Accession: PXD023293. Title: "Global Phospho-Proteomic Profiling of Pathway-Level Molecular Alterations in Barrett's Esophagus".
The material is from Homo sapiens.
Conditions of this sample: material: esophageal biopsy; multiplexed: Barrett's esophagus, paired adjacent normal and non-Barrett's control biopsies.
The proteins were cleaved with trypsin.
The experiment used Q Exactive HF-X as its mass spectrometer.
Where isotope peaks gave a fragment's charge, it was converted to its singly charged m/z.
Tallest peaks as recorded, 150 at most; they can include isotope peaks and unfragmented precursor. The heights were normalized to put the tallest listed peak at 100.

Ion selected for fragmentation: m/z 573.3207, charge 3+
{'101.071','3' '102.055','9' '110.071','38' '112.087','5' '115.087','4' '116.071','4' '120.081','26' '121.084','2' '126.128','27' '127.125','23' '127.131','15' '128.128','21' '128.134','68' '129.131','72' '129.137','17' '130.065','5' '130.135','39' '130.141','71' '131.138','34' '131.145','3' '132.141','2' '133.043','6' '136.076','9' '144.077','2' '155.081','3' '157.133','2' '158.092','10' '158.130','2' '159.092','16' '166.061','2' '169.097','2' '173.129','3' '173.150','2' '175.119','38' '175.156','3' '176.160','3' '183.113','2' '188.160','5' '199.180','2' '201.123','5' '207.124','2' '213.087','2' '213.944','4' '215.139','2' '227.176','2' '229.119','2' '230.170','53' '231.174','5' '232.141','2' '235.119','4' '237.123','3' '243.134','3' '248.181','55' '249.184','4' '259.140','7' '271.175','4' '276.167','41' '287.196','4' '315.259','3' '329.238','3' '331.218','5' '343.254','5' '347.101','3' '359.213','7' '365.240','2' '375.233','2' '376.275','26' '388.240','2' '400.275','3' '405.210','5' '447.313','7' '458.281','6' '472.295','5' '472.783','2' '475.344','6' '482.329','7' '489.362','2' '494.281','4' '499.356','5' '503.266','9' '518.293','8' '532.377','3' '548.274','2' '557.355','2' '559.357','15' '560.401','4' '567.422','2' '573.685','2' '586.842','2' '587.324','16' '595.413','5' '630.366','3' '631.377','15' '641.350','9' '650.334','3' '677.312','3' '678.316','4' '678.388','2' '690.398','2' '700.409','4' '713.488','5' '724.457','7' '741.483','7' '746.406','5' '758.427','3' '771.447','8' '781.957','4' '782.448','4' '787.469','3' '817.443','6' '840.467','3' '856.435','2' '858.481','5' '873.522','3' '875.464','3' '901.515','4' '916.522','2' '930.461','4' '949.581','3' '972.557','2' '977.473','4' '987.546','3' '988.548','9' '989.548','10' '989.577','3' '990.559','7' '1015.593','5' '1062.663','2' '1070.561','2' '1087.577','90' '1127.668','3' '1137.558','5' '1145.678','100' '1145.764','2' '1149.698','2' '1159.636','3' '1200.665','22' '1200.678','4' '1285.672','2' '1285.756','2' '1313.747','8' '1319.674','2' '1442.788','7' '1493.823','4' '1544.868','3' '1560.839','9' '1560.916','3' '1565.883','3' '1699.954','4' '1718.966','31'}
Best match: [TMT6plex]-LRLEC[Carbamidomethyl]ADLLETR 99%
Mods: a TMT 6/10/11-plex tag on the N-terminus and carbamidomethylation on C5
Molecular formula: C70[13C]4H129N20[15N]O23S
Calculated monoisotopic mass: 1716.9395 Da
Bonds covered: 10 of 11
Source protein: Aspartate--tRNA ligase, mitochondrial (DARS2, Q6PI48)
Protein positions: 455-466
Precursor neutral mass: 1716.940 Da
Order not shown by the fragments: L3-E4
Ion assignments:
E immonium	102.06
R-NH3 immonium	112.09
tag reporter	126.13
tag reporter	127.13
tag reporter	127.13
tag reporter	128.13
tag reporter	128.13
tag reporter	129.13
tag reporter	129.14
tag reporter	130.14
tag reporter	130.14
tag reporter	131.14
tag reporter	131.15
tag reporter isotope	132.14
C(cam) immonium	133.04
y1-NH3+	158.09
y1+	175.12
cleaved tag	230.17
cleaved tag isotope	231.17
y2-NH3+	259.14
y2+	276.17
a1+	315.26
b1+	343.25
int(C[Carbamidomethyl]AD)	347.10
y3+	405.21
b2-NH3+	482.33
b2+	499.36
y4+	518.29
b3-NH3+	595.41
y5+	631.38
a4+	713.49
b4-NH3+	724.46
b4+	741.48
y6+	746.41
y7+	817.44
a5+	873.52
b5+	901.52
b6+	972.56
y8+	977.47
b7+	1087.58
b8+	1200.67
a9+	1285.76
b9+	1313.75
b10+	1442.79